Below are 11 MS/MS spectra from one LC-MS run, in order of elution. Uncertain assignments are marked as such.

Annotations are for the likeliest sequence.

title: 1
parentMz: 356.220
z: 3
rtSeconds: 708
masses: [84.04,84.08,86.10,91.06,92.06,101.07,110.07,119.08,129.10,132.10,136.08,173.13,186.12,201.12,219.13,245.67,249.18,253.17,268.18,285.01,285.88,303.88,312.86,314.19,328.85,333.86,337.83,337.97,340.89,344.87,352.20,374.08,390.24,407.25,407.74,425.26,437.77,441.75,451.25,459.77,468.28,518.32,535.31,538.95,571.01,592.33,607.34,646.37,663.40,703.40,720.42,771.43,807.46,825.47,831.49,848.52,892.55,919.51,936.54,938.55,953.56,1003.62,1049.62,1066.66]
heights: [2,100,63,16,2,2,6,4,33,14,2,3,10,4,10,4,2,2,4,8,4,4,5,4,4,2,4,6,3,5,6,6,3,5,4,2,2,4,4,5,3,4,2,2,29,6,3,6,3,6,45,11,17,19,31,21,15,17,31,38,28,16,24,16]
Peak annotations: 84.04: imm. Q-NH3, 84.08: imm. K-NH3, 86.10: imm. L/I, 101.07: imm. Q, 110.07: imm. H, 132.10: y1, 201.12: y2-H2O, 219.13: y2, 268.18: b4++, 352.20: b6-NH3++, 407.25: internal-LRH, 459.77: b8-NH3++, 468.28: b8++, 518.32: b4-NH3, 535.31: internal-LRHQ, 646.37: b5-NH3, 663.40: b5, 703.40: b6-NH3, 720.42: b6, 807.46: y7-H2O, 825.47: y7, 831.49: b7-NH3, 848.52: b7, 938.55: y8
Hits:
  KLRHQGKSL (confidence 0.99)
Formula: C46H83N17O12; Organism: Homo sapiens

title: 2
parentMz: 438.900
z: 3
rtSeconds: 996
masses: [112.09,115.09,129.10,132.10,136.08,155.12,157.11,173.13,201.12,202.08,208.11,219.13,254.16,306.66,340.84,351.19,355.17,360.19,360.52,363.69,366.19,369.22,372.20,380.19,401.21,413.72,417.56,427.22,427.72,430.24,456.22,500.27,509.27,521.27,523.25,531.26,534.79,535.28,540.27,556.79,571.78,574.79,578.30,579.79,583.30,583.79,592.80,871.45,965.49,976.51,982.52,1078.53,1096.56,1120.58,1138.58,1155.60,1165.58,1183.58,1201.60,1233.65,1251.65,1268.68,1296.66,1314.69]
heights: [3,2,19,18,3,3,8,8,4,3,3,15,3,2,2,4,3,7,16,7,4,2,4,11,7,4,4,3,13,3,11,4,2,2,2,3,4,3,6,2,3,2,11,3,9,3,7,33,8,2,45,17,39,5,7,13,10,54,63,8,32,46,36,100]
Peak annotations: 112.09: imm. R-NH3, 132.10: y1, 201.12: y2-H2O, 219.13: y2, 254.16: b2, 306.66: b5++, 355.17: b6-NH3++, 363.69: b6++, 427.72: b7++, 430.24: y7++, 456.22: b4, 531.26: y9++, 540.27: b9-NH3++, 579.79: y10++, 583.30: b10-H2O++, 583.79: b10-NH3++, 965.49: b8-NH3, 982.52: b8, 1078.53: b9-H2O, 1096.56: b9, 1155.60: a10, 1165.58: b10-H2O, 1183.58: b10, 1314.69: precursor
Hits:
  RPSDRNQKNSL (confidence 0.99)
Formula: C52H91N21O19; Organism: Homo sapiens

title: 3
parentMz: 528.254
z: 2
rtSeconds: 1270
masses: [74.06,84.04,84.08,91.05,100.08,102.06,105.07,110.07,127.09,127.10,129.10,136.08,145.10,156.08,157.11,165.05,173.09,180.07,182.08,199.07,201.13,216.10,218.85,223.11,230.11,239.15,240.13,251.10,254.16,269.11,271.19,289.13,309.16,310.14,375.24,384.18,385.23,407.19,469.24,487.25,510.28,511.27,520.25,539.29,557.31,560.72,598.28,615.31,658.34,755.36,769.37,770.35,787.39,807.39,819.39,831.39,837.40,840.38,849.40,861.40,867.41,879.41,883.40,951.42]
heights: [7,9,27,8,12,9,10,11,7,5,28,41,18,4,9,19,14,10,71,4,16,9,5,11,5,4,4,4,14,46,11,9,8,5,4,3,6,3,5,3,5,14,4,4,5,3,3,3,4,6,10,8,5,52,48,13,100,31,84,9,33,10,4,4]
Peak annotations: 74.06: imm. T, 84.04: imm. E-H2O, 84.08: imm. K-NH3, 102.06: imm. E, 136.08: imm. Y, 145.10: a2, 173.09: b2, 182.08: y1, 251.10: y2-H2O, 269.11: y2, 487.25: internal-KQTE, 539.29: b5-H2O, 557.31: b5, 658.34: b6, 755.36: y6, 787.39: b7, 883.40: y7
Hits:
  ATQKQTESY (confidence 0.99)
Formula: C44H70N12O18; Organism: Homo sapiens

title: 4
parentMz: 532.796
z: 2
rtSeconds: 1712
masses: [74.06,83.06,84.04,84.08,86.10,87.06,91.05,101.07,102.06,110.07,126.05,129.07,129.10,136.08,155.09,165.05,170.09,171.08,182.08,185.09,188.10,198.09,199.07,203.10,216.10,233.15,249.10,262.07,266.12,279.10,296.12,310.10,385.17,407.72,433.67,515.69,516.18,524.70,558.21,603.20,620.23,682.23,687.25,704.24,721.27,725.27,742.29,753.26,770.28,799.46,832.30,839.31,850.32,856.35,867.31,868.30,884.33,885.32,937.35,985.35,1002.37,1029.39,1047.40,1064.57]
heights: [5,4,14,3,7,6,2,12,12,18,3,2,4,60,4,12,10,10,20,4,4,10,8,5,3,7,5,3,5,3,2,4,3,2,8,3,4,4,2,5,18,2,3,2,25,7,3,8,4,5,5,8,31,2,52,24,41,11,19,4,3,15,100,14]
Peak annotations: 74.06: imm. T, 84.04: imm. Q-NH3, 84.08: imm. K-NH3, 86.10: imm. L/I, 101.07: imm. Q, 110.07: imm. H, 233.15: y2, 249.10: b2-NH3, 266.12: b2, 385.17: b3-H2O, 407.72: b7-H2O++, 799.46: y7
Hits:
  HQHKSITTL (confidence 0.65)
  something else (confidence 0.35)

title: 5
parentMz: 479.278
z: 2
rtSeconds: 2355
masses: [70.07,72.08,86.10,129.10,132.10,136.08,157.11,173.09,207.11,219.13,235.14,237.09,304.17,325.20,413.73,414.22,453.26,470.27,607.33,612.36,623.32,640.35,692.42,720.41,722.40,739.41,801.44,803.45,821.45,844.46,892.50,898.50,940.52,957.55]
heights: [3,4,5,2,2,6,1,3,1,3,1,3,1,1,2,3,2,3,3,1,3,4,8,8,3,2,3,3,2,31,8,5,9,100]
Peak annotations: 70.07: imm. P, 72.08: imm. V, 86.10: imm. L/I, 132.10: y1, 219.13: y2, 413.73: b7++, 470.27: precursor-H2O++, 612.36: a5, 623.32: b5-NH3, 640.35: b5, 801.44: y7, 957.55: precursor
Hits:
  RPRTEVSL (confidence 0.90)
Formula: C40H72N14O13; Organism: Homo sapiens
Likely also present: APRQPGLM[+15.9949]A/2 at m/z 478.75, with 237.09: y2, 325.20: b3, 453.26: b4, 607.33: b6, 720.41: b7

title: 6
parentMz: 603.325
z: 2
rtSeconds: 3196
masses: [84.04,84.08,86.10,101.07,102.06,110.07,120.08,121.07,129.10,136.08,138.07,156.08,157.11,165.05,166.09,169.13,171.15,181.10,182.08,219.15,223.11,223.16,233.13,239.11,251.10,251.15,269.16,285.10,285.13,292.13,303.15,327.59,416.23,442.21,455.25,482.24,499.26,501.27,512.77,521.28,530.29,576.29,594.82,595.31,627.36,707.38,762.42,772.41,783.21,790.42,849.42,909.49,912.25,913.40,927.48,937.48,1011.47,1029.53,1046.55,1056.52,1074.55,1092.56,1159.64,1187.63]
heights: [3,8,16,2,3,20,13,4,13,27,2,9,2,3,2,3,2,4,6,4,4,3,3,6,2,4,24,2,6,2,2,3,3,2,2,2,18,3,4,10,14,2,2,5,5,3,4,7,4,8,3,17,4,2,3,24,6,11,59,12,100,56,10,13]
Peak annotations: 84.04: imm. Q-NH3, 84.08: imm. K-NH3, 86.10: imm. L/I, 101.07: imm. Q, 110.07: imm. H, 120.08: imm. F, 136.08: imm. Y, 251.15: y2-H2O, 269.16: y2, 285.13: internal-FH, 416.23: y3, 482.24: b4-NH3, 499.26: b4, 576.29: internal-KYFH, 594.82: precursor-NH3++, 627.36: b5, 707.38: y5, 762.42: a6, 772.41: b6-H2O, 790.42: b6, 909.49: a7, 937.48: b7, 1046.55: a8, 1056.52: b8-H2O, 1074.55: b8
Hits:
  RVQDKYFHI (confidence 0.99)
Formula: C56H84N16O14; Organism: Homo sapiens

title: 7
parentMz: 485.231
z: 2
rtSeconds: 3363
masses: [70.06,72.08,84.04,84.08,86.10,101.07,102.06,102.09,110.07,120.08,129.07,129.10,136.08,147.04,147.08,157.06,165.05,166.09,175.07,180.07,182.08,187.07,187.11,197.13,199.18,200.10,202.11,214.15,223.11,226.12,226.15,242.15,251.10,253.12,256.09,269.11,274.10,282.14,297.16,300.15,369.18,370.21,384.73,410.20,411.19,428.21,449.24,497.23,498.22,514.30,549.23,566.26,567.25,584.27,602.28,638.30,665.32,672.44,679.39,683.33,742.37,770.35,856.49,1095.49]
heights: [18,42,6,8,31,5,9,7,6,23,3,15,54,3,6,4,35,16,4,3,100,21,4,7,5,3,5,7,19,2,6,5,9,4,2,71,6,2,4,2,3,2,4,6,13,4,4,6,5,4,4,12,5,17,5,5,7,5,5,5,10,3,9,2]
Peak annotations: 72.08: imm. V, 84.04: imm. E-H2O, 86.10: imm. L/I, 101.07: a1, 102.06: imm. E, 136.08: imm. Y, 147.08: internal-SS-CO, 157.06: internal-SS-H2O, 175.07: internal-SS, 182.08: y1, 187.07: internal-GE, 187.11: internal-SV, 214.15: a2, 242.15: b2, 251.10: y2-H2O, 256.09: internal-GES-H2O, 269.11: y2, 274.10: internal-GES, 282.14: b3-NH3, 300.15: internal-LGE, 410.20: b4-H2O, 411.19: b4-NH3, 428.21: b4, 497.23: b5-H2O, 498.22: b5-NH3, 584.27: b6-H2O, 602.28: b6, 683.33: b7-H2O
Hits:
  QLGESSVSY (confidence 0.99)
Formula: C41H64N10O17; Organism: Homo sapiens

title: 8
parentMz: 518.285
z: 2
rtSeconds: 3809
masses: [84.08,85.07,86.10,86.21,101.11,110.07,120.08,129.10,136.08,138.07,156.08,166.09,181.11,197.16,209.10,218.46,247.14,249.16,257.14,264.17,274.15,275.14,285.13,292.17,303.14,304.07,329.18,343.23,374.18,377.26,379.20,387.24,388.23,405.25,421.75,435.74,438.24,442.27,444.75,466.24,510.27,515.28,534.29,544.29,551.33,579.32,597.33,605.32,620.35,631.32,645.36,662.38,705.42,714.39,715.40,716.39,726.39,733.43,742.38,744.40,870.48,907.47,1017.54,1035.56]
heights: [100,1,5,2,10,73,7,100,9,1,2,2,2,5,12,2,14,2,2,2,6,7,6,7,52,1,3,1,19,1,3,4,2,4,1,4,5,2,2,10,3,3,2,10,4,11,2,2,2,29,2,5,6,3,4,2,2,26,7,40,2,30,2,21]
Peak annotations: 84.08: imm. K-NH3, 86.10: imm. L/I, 101.11: a1, 110.07: imm. H, 120.08: imm. F, 136.08: imm. Y, 166.09: y1, 181.11: internal-AH-CO, 209.10: internal-AH, 264.17: a2, 274.15: b2-H2O, 275.14: b2-NH3, 285.13: y2-H2O, 292.17: b2, 303.14: y2, 329.18: internal-SGIA, 374.18: y3, 377.26: a3, 387.24: b3-H2O, 388.23: b3-NH3, 405.25: b3, 435.74: b8++, 544.29: y5, 631.32: y6, 645.36: b6-NH3, 662.38: b6, 705.42: a7, 716.39: b7-NH3, 726.39: y7-H2O, 733.43: b7, 744.40: y7, 870.48: b8, 907.47: y8, 1035.56: precursor
Hits:
  KYLSGIAHF (confidence 0.99)
Formula: C50H74N12O12; Organism: Homo sapiens

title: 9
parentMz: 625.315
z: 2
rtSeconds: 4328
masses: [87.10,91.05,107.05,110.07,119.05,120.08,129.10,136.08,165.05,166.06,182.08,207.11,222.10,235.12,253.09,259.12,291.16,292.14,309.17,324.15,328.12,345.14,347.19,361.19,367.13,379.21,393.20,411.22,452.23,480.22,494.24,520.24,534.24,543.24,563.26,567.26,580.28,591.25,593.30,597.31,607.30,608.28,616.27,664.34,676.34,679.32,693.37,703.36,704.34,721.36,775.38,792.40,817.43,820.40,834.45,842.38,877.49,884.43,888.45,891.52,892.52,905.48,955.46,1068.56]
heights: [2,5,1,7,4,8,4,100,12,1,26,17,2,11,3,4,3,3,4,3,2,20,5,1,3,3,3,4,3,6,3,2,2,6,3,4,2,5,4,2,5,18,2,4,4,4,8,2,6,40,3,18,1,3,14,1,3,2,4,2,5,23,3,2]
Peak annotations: 110.07: imm. H, 136.08: imm. Y, 182.08: y1, 253.09: internal-HD, 345.14: y2, 361.19: b6++, 367.13: internal-HDN, 379.21: b3, 480.22: internal-HDNI, 494.24: b4, 580.28: a5, 591.25: b5-NH3, 608.28: b5, 693.37: a6, 703.36: b6-H2O, 704.34: b6-NH3, 721.36: b6, 817.43: b7-NH3, 834.45: b7, 877.49: a8, 888.45: b8-NH3, 905.48: b8, 1068.56: b9
Hits:
  LQHDNIIAYY (confidence 0.99)
Formula: C58H84N14O17; Organism: Homo sapiens

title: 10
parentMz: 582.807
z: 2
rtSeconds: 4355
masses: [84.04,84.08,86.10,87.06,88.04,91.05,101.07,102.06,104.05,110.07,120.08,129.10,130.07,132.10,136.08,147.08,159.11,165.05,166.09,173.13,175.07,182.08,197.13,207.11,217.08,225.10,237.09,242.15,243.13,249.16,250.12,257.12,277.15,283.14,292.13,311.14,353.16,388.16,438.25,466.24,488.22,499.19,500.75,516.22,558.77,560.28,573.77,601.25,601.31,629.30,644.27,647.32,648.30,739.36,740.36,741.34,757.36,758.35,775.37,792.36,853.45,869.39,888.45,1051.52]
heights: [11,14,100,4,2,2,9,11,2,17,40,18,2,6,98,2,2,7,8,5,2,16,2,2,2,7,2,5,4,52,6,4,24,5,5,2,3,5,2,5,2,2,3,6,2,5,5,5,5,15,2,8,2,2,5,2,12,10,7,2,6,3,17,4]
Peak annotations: 84.04: imm. Q-NH3, 86.10: imm. L/I, 101.07: imm. Q, 110.07: imm. H, 132.10: y1, 136.08: imm. Y, 225.10: internal-SH, 242.15: y2-H2O, 243.13: y2-NH3, 249.16: a2, 277.15: b2, 292.13: internal-YQ, 353.16: internal-QSH, 388.16: internal-SHY, 466.24: internal-IQSH, 516.22: internal-QSHY, 560.28: y4, 629.30: y5-H2O, 647.32: y5, 757.36: y6-H2O, 758.35: y6-NH3, 775.37: y6, 888.45: y7, 1051.52: y8
Hits:
  LYIQSHYQL (confidence 0.99)
Formula: C55H81N13O15; Organism: Homo sapiens

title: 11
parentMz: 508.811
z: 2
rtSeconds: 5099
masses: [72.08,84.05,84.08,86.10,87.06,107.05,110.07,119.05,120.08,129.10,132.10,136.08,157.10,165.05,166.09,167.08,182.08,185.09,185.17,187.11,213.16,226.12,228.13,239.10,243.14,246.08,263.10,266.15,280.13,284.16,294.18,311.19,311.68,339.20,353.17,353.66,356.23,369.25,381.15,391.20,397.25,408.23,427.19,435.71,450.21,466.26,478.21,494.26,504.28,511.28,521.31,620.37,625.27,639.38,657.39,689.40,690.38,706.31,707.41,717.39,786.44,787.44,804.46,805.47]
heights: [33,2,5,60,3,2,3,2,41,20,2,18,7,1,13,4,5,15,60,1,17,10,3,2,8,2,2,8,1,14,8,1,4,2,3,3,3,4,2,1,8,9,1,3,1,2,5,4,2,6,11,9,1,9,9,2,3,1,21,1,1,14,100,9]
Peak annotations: 72.08: imm. V, 84.08: imm. K-NH3, 86.10: imm. L/I, 87.06: imm. N, 120.08: imm. F, 157.10: internal-PS-CO, 166.09: y1, 167.08: internal-PS-H2O, 185.09: internal-PS, 185.17: a2, 187.11: internal-SV, 213.16: b2, 228.13: internal-LN, 243.14: internal-NK, 266.15: internal-PSV-H2O, 284.16: internal-PSV, 294.18: y2, 356.23: internal-LNK, 369.25: a4, 391.20: y3-NH3, 397.25: b4, 408.23: y3, 504.28: y4-NH3, 511.28: internal-PSVLN, 521.31: y4, 620.37: y5, 639.38: internal-PSVLNK, 689.40: y6-H2O, 690.38: y6-NH3, 707.41: y6, 786.44: y7-H2O, 787.44: y7-NH3, 804.46: y7
Hits:
  VLPSVLNKF (confidence 0.99)
Formula: C49H81N11O12; Organism: Homo sapiens

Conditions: Organism of origin: Homo sapiens. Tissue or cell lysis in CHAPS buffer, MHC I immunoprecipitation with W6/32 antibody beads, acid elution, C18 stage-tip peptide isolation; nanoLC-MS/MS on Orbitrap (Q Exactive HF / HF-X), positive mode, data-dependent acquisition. Conditions of this sample: extract: MHC class I immunoprecipitated peptides. Proteolytic digestion was not part of the sample preparation.